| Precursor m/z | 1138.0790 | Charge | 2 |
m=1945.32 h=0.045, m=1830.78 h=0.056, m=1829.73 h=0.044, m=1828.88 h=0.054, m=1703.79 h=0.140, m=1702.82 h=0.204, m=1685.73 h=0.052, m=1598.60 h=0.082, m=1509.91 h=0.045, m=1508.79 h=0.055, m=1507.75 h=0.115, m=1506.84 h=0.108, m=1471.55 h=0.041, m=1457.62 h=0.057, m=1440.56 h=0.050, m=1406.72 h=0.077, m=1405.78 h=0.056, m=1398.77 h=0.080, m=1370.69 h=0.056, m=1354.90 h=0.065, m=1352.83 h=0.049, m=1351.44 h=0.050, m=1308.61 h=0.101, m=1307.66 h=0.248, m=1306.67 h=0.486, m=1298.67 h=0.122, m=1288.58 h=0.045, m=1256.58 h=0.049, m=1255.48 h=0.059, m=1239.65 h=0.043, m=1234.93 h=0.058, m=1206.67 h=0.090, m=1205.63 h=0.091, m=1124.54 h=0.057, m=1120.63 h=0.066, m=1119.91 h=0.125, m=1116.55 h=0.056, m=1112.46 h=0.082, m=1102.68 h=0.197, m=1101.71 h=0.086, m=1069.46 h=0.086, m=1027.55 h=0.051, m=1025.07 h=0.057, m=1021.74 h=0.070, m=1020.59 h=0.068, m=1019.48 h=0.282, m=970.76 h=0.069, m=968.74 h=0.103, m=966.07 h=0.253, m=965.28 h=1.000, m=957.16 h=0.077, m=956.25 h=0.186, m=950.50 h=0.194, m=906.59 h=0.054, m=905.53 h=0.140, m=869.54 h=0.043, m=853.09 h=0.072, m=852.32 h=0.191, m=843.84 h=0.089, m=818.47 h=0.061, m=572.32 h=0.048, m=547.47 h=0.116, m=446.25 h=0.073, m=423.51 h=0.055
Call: unassigned
Observed mass: 2274.143 Da

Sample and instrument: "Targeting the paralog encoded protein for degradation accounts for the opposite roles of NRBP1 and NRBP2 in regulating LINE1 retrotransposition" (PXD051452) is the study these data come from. The sample analysed here came from Homo sapiens. Conditions of this sample: strain: MCF-7; material: cells; extract: immunoprecipitate, in-gel trypsin digest. Peptides were produced with trypsin as the protease. Fragments were measured at unit resolution, so match them within 0.5 m/z.